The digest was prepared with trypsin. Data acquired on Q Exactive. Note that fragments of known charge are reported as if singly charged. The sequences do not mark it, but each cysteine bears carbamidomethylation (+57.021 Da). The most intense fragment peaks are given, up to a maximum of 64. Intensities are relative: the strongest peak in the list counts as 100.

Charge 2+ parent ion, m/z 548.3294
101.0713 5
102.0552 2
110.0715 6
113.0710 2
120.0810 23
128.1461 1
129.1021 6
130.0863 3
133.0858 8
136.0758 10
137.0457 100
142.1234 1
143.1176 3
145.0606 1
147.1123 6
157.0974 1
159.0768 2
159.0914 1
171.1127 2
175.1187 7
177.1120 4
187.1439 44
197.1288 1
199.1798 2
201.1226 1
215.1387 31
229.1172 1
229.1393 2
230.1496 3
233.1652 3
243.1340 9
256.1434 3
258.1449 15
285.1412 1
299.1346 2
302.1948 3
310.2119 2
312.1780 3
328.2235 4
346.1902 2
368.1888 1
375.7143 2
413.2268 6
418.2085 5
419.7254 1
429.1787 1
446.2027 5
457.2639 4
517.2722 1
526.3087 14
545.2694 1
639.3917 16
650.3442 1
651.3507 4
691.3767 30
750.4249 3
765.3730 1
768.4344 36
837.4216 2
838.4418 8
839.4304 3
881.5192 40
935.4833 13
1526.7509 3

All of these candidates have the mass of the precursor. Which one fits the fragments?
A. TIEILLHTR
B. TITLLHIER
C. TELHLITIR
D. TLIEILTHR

D, which is TLIEILTHR.

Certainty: firm, 99%
What each peak is: 187.1439 [a2]; 881.5192 [y7]; 768.4344 [y6]; 215.1387 [b2]; 639.3917 [y5]; 526.3087 [y4]; 243.1340 [internal-IE]; 175.1187 [y1]; 413.2268 [y3]; 110.0715 [imm H]; 457.2639 [b4]; 328.2235 [b3]; 750.4249 [y6-H2O]; 312.1780 [y2]; 375.7143 [y6-H2O 2+]; 102.0552 [imm E]; 310.2119 [b3-H2O]; 197.1288 [b2-H2O]